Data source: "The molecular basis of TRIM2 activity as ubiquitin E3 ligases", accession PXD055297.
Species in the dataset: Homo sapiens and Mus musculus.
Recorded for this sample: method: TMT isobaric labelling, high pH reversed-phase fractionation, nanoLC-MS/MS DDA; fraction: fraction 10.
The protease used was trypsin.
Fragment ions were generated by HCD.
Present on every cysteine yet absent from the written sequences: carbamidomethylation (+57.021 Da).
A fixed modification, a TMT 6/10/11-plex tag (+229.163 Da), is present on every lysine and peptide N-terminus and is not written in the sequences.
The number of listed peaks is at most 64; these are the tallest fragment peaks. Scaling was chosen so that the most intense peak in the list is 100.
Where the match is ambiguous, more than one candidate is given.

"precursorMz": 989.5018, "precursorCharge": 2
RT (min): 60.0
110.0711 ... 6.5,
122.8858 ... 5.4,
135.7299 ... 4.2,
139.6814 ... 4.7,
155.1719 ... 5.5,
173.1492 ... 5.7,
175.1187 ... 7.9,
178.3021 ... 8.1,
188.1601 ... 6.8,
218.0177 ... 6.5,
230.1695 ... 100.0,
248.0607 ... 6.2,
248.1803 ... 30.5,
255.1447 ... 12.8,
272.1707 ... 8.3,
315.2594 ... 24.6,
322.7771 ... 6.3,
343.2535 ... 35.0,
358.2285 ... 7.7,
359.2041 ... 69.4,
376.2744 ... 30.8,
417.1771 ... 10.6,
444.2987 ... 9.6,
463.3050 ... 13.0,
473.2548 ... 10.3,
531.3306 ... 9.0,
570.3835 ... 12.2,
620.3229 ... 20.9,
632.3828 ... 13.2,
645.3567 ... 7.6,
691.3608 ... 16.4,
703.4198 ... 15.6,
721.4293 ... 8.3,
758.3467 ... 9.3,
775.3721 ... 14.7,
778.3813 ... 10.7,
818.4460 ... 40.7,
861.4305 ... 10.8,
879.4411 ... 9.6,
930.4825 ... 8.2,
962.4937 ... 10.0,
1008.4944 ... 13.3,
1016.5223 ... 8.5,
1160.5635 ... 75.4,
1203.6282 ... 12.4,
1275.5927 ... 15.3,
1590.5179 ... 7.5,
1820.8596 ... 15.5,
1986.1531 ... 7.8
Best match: LTSTADGSLQPFGDSPR
Confidence: confident
Mods: only the fixed ones
Monoisotopic mass: 1977.0006 Da
Matched intensity: 62%
Bonds covered: 11 of 16
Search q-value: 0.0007
Peak labels: 175.1187 y1 | 230.1695 tag ion | 255.1447 y2-NH3 | 272.1707 y2 | 315.2594 a1 | 343.2535 b1 | 359.2041 y3 | 417.1771 internal-PFGD | 444.2987 b2 | 531.3306 b3 | 632.3828 b4 | 703.4198 b5 | 758.3467 y7-NH3 | 775.3721 y7 | 818.4460 b6 | 962.4937 b8 | 1016.5223 y9 | 1160.5635 y11 | 1203.6282 b10 | 1275.5927 y12